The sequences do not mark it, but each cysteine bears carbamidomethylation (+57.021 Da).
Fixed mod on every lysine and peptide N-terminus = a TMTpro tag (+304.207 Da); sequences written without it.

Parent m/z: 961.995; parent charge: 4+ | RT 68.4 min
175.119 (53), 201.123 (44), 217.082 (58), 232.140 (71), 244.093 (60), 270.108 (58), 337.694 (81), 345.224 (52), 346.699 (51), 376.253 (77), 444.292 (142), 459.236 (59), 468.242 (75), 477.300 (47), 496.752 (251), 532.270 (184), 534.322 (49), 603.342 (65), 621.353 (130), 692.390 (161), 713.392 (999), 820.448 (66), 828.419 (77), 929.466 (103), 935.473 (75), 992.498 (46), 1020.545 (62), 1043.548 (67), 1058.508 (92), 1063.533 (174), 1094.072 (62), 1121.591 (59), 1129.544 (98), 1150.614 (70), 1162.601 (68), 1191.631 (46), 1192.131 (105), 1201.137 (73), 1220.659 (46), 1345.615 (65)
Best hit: ATGSAQDGAVVTPSRPLGDTLTVSEAETDPGDVLGR isolated at M+1 (confidence 0.70); alternatively ATGSAQDGAVVTPSR(cit)PLGDTLTVSEAETDPGDVLGR (confidence 0.15)
Species: Homo sapiens | Neutral mass: 3843.951 Da (M+1 peak)
Peak identities (best match): 175.119 y1, 201.123 internal VT, 217.082 internal DT, 232.140 y2, 244.093 internal QD, 270.108 internal DPG, 345.224 y3, 376.253 b1, 444.292 y4, 477.300 b2, 534.322 b3, 603.342 b4-H2O, 621.353 b4, 692.390 b5, 713.392 y7, 820.448 b6, 828.419 y8, 929.466 y9, 935.473 b7, 992.498 b8, 1058.508 y10, 1063.533 b9, 1129.544 y11, 1162.601 b10, 1191.631 b22-H2O^2+, 1192.131 b22-NH3^2+, 1345.615 y13

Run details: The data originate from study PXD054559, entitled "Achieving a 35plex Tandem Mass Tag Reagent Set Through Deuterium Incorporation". The sample comes from Homo sapiens. The sample: material: cells. Digestion enzyme: trypsin. Fragmentation was done with HCD.